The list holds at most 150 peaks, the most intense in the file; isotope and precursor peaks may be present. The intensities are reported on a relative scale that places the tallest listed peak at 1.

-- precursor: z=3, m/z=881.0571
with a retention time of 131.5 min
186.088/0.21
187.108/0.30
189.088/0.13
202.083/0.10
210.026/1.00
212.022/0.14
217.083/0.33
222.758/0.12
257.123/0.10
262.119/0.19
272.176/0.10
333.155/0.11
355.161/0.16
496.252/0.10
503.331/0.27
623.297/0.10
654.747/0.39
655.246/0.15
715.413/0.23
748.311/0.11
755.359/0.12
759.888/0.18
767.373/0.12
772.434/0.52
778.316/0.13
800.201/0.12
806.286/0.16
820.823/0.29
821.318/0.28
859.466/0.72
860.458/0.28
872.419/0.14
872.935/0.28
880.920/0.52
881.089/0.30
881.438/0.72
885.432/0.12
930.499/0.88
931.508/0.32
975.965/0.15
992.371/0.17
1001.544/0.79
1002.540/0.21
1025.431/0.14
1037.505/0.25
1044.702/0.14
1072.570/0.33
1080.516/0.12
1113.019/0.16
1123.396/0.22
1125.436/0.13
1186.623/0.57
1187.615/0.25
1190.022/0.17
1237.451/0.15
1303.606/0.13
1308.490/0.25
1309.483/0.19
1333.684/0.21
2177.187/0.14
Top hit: TN[+0.9840]GGSSGEDWMNAFNAAASGPDSLKR, probability 95%
Theoretical neutral mass: 2640.1511 Da; Precursor error: -0.6 ppm; Intensity explained: 50%; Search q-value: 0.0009; Precursor neutral mass: 2640.149 Da; Order taken from the database: T1-N2, G3-E8, P21-D22, S23-R26
Fragment ions: 186.088 -> int. NA, 189.088 -> a2, 202.083 -> int. GGS, 217.083 -> b2, 257.123 -> int. NAA, 262.119 -> int. FN, 333.155 -> int. NAF, 503.331 -> y4, 715.413 -> y6, 759.888 -> y15++, 772.434 -> y7, 806.286 -> b9, 859.466 -> y8, 930.499 -> y9, 931.508 -> y9 isotope, 975.965 -> y18++, 992.371 -> b10, 1001.544 -> y10, 1002.540 -> y10 isotope, 1072.570 -> y11, 1123.396 -> b11, 1186.623 -> y12, 1237.451 -> b12, 1308.490 -> b13, 1309.483 -> b13 isotope, 1333.684 -> y13

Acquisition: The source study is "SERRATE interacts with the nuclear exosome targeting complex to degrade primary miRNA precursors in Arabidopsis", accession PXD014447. The specimen is from Arabidopsis thaliana. The protein sample was treated with trypsin for digestion. Instrument | Q Exactive.